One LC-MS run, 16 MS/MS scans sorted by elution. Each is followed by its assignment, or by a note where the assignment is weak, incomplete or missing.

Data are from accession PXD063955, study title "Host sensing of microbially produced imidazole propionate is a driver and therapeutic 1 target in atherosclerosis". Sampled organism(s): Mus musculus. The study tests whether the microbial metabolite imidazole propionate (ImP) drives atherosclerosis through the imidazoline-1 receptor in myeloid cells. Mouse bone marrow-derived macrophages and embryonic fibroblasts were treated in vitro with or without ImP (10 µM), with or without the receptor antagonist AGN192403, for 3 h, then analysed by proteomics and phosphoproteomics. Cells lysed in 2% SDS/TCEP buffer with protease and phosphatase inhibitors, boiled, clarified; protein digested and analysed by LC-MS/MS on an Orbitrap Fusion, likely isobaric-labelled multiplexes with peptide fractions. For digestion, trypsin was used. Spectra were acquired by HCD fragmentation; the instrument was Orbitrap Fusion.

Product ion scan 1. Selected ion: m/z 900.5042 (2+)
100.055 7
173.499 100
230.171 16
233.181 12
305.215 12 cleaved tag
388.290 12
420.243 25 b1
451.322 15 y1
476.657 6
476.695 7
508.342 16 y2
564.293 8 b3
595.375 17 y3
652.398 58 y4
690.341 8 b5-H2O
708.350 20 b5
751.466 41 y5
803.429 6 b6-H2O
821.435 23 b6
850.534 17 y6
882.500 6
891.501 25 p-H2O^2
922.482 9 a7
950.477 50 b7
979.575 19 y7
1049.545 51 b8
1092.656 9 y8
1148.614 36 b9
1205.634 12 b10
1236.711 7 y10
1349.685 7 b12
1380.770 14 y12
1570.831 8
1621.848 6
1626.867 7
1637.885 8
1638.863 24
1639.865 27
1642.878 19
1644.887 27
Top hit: (tmtpro)-DGSGSIEVVGSGK(tmtpro) - 0.99
Precursor error: +0.9 ppm | Source protein: Interferon-activable protein 204 (Ifi204, P0DOV2) | Neutral mass: 1798.994 Da

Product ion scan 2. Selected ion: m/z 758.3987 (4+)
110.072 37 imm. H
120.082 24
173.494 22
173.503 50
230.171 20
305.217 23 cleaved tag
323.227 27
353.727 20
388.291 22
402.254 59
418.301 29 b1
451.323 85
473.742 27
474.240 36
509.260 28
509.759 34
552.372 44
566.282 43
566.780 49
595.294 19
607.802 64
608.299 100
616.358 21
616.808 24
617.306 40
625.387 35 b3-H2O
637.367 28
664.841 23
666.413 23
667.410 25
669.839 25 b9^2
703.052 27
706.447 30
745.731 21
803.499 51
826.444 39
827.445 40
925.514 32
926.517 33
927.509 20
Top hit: (tmtpro)-LPQEEGDHQIADAETAEEVK(tmtpro)GR - 0.60
Neutral mass: 3029.566 Da
Probably mixed in: (tmtpro)-FNAHGDANTIVC(cam)NTK(tmtpro) (3+), giving y1 451.323, b3 637.367, y3 666.413, y4 826.444, y5 925.514

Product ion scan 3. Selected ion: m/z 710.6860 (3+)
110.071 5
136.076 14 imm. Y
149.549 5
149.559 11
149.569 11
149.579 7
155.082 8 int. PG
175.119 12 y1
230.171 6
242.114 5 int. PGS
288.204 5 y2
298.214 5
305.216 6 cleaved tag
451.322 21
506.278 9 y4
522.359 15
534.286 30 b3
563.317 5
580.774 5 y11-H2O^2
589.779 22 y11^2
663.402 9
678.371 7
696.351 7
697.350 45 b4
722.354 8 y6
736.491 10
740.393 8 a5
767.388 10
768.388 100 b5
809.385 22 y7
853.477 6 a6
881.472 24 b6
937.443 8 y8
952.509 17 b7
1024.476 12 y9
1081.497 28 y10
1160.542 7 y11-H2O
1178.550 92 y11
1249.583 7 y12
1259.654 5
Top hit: (tmtpro)-GGDYALAPGSQSSEMSLR - 0.99
Precursor error: -1.0 ppm | Neutral mass: 2129.036 Da

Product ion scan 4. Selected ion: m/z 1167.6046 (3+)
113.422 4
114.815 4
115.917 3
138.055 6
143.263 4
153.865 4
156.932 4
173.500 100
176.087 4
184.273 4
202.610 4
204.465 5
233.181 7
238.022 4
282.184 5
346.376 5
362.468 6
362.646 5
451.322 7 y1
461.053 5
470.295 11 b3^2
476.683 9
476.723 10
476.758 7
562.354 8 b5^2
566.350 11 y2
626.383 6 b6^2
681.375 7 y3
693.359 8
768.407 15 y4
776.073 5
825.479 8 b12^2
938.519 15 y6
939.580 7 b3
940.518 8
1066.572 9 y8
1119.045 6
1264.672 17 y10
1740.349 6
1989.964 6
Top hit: (tmtpro)-K(tmtpro)SDLAQLGGGGGGGDDNEPTGAGISDDK(tmtpro) - 0.90
Precursor error: +2.0 ppm | Source protein: Deoxynucleotidyltransferase terminal-interacting protein 2 (Dnttip2, Q8R2M2) | Neutral mass: 3499.792 Da

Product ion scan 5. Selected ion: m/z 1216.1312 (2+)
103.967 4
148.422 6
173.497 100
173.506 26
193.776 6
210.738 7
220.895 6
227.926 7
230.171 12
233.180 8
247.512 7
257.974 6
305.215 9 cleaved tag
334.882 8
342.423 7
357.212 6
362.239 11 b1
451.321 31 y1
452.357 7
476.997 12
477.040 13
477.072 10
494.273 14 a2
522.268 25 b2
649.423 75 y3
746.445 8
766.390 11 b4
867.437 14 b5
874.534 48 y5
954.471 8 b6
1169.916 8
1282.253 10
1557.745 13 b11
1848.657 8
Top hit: (tmtpro)-GC(cam)PFTSFNVQDPQPTK(tmtpro) - 0.99
Precursor error: -0.8 ppm | Source protein: Prostaglandin G/H synthase 2 (Ptgs2, Q05769) | Neutral mass: 2430.248 Da

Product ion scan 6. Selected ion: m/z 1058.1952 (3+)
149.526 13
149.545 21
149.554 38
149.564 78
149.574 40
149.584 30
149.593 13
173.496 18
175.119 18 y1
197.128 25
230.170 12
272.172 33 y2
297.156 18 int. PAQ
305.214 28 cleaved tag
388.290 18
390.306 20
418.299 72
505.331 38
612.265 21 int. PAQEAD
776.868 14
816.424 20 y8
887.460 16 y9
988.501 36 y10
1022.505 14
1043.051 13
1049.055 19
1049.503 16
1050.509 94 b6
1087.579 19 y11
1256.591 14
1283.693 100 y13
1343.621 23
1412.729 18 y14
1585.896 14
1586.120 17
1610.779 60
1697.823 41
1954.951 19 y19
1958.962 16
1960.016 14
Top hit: (ac)-MEGEEK(tmtpro)PAQEADVEPVVTAGTSEAVPR - 0.90
Precursor error: +2.2 ppm | Neutral mass: 3171.564 Da

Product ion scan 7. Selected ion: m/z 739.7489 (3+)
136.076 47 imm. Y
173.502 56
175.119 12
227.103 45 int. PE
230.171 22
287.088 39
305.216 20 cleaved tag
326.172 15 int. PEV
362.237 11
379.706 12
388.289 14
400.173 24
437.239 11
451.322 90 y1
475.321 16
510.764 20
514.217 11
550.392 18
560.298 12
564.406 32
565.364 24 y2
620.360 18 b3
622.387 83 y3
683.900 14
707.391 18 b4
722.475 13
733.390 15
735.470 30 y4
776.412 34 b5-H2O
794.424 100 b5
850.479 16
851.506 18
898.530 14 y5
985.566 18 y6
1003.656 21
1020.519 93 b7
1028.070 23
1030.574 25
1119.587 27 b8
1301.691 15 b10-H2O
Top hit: (tmtpro)-SIDSSPEVISYLGNK(tmtpro) - 0.99
Precursor error: +2.8 ppm | Source protein: Serine/threonine-protein kinase SMG1 (Smg1, Q8BKX6) | Neutral mass: 2216.225 Da

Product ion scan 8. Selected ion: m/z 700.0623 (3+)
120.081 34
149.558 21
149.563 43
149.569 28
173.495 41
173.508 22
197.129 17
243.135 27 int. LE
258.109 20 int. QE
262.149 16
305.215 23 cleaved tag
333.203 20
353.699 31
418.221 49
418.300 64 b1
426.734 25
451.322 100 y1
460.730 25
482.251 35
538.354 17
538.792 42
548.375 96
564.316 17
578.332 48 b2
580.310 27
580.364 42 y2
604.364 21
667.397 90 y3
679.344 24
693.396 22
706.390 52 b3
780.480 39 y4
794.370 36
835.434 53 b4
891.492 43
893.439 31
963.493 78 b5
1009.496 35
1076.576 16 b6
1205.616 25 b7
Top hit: (tmtpro)-LC(cam)QEQLELLSEK(tmtpro) - 0.99
Precursor error: +0.7 ppm | Source protein: Caspase activity and apoptosis inhibitor 1 (Caap1, Q8VDY9) | Neutral mass: 2097.165 Da

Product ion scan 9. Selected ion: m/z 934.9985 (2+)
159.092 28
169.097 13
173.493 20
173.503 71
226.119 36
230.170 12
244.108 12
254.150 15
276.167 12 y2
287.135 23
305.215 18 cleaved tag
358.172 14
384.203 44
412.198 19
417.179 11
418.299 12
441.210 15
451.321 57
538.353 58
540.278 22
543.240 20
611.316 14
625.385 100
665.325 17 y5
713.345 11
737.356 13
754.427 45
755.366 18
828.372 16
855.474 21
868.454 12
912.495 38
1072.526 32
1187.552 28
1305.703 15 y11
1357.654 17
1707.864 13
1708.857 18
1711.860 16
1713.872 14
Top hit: (tmtpro)-GSDALTLLEYPETR - 0.60
Neutral mass: 1867.982 Da

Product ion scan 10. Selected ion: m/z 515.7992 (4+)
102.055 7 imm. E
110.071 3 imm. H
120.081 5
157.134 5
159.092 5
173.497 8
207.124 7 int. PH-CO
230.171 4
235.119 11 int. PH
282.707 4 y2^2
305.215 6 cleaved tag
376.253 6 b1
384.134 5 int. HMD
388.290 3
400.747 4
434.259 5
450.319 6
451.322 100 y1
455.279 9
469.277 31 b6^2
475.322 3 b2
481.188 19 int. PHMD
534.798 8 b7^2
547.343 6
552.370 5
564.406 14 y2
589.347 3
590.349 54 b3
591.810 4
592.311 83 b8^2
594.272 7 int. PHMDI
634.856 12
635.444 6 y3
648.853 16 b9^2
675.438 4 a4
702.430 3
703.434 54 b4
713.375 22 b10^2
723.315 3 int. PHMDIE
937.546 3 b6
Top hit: (tmtpro)-AVDIPHMDIEALK(tmtpro) - 0.99
Precursor error: +2.1 ppm | Source protein: Large ribosomal subunit protein uL1 (Rpl10a, P53026) | Neutral mass: 2059.168 Da

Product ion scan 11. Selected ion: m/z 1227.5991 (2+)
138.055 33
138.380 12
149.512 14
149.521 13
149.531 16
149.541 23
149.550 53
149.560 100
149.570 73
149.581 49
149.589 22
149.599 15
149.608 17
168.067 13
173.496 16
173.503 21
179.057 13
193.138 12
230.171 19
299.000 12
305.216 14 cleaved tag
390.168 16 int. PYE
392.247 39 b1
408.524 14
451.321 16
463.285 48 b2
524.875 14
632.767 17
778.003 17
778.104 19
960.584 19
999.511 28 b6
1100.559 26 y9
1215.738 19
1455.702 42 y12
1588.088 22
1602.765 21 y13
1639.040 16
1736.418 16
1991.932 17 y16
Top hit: (tmtpro)-SAPYEFPEESPIEQLEER - 0.90
Precursor error: -3.5 ppm | Source protein: AMP deaminase 2 (Ampd2, Q9DBT5) | Neutral mass: 2453.184 Da

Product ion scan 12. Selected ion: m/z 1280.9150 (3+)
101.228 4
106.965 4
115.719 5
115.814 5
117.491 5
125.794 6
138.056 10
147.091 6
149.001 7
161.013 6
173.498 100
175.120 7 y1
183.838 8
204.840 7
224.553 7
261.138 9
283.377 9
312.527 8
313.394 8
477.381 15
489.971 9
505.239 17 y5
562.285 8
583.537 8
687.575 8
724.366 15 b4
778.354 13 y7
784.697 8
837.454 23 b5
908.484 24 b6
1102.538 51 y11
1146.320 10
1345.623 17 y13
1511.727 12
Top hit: (tmtpro)-GC(cam)TTLAGTGDASDASSSFAESAFNEPGGLC(cam)IGESGR - 0.90
Precursor error: +1.5 ppm | Source protein: NHL repeat-containing protein 2 (Nhlrc2, Q8BZW8) | Neutral mass: 3839.723 Da

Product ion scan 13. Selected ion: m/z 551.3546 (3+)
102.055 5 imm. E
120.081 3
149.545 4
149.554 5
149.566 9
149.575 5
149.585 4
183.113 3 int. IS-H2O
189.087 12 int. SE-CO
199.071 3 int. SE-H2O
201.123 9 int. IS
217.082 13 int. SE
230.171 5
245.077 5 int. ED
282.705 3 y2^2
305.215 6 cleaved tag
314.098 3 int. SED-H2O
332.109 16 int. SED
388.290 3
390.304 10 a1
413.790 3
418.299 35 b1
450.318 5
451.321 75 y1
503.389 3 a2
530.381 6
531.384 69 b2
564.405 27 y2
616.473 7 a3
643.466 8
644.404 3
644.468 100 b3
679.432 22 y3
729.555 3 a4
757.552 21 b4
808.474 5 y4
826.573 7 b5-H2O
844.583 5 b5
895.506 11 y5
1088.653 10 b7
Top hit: (tmtpro)-ILLISEDLK(tmtpro) - 0.99
Precursor error: +0.2 ppm | Source protein: Peptidyl-prolyl cis-trans isomerase D (Ppid, Q9CR16) | Neutral mass: 1651.042 Da

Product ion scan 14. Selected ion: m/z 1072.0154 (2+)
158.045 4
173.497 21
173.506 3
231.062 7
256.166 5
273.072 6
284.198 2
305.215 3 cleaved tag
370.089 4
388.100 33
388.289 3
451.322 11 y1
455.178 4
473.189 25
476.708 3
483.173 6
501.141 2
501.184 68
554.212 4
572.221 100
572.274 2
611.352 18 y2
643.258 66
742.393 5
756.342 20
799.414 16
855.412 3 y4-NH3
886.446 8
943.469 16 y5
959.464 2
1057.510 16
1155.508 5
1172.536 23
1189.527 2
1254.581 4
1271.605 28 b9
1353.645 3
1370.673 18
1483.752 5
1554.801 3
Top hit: (tmtpro)-DHAEC(cam)PVSAC(cam)TC(cam)K(tmtpro) - 0.90
Precursor error: +0.4 ppm | Source protein: GATOR2 complex protein MIOS (Mios, Q8VE19) | Neutral mass: 2142.016 Da

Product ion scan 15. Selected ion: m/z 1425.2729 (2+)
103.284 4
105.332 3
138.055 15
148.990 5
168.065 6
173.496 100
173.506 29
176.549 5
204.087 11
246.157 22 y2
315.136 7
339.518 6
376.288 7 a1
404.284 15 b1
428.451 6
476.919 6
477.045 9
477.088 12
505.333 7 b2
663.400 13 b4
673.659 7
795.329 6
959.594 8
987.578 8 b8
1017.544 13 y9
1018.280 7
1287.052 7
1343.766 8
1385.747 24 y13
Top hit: (tmtpro)-VTASGPGLSAYGVPASLPVEFAIDAR - 0.90
Precursor error: +0.6 ppm | Source protein: Filamin-B (Flnb, Q80X90) | Neutral mass: 2848.531 Da

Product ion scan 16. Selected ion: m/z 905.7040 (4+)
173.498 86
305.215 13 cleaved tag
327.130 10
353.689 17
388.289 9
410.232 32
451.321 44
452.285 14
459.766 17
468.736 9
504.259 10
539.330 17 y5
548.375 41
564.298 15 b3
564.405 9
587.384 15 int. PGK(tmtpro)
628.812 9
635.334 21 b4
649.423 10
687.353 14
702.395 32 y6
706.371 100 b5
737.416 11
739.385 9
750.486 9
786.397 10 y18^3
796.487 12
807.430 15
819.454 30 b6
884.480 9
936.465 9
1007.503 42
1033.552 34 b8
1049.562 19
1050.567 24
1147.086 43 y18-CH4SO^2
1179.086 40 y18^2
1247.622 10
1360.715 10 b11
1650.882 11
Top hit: (tmtpro)-SGDAAIVDMVPGK(tmtpro)PM(ox)C(cam)VESFSDYPPLGR - 0.85
Precursor error: -4.1 ppm | Source protein: Elongation factor 1-alpha 1 (Eef1a1, P10126) | Neutral mass: 3618.787 Da